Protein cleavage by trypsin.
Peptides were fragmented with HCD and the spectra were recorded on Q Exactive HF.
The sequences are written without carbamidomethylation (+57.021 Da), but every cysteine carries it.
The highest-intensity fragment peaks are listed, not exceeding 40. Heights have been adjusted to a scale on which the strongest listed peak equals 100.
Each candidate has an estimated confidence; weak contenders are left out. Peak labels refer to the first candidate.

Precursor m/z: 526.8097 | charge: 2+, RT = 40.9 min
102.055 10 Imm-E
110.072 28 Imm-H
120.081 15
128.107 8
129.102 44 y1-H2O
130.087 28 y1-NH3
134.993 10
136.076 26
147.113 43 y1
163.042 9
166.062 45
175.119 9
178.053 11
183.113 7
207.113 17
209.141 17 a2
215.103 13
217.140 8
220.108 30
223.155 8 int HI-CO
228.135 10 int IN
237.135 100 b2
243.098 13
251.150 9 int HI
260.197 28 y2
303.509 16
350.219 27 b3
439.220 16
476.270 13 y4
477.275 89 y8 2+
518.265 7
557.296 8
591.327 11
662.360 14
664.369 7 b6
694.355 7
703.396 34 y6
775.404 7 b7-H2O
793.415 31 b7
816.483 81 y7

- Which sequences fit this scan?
  #1 VHINISEIK (99%)